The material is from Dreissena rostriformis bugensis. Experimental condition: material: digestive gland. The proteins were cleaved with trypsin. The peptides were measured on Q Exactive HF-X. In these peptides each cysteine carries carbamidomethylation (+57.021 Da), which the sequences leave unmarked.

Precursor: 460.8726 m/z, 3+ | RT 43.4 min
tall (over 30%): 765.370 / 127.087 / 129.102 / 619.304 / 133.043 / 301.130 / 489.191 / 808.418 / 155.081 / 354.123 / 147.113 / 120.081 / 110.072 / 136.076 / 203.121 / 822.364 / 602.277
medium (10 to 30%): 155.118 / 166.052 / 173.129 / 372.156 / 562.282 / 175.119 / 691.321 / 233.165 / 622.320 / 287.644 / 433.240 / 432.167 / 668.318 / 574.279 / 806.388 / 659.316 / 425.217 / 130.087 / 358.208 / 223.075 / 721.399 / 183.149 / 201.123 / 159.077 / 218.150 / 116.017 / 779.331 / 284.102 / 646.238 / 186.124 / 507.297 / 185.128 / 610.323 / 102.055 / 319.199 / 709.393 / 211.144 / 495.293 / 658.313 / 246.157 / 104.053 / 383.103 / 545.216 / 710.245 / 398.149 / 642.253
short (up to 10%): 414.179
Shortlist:
1. FHM(+15.99)GICGENTAK [tentative]
2. FH(+15.99)MGICGENTAK [tentative]
Neutral mass: 1379.596 Da
Peaks accounted for (best match): {"y1": 147.113, "y2": 218.150, "y3": 319.199, "y4": 433.240, "y5": 562.282, "y6": 619.304, "y7": 779.331, "b3": 432.167, "b4": 489.191, "b5": 602.277, "y1-H2O": 129.102, "y1-NH3": 130.087, "y2-NH3": 201.123, "a5": 574.279, "immonium E": 102.055, "immonium M": 104.053, "immonium H": 110.072, "immonium F": 120.081, "immonium C(cam)": 133.043}